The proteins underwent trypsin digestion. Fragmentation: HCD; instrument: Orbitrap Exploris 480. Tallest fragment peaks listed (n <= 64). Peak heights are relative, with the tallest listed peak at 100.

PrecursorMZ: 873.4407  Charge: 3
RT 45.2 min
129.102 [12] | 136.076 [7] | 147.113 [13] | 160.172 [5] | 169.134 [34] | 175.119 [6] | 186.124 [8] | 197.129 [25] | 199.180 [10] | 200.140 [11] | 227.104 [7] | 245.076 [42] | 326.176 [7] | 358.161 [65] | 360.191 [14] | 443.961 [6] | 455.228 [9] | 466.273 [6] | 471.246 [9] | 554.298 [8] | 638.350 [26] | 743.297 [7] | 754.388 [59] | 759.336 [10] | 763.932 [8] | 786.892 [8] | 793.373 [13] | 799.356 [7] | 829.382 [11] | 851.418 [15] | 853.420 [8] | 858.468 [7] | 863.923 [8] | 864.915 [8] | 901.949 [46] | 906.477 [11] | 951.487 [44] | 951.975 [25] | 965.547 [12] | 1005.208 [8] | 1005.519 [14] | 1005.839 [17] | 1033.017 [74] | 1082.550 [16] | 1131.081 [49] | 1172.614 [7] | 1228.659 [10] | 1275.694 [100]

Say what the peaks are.
175.12	y1
793.37	y7
906.48	y8
1228.66	y11
786.89	y14^2
851.42	y15^2
901.95	y16^2
951.49	y17^2
1033.02	y18^2
1082.55	y19^2
1131.08	y20^2
754.39	y20^3
455.23	b4
554.30	b5
360.19	PVY internal
136.08	immonium Y

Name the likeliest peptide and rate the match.
[Gln->pyro-Glu]-QFVPVYVTENMVGHKLGEFSPTR [99%]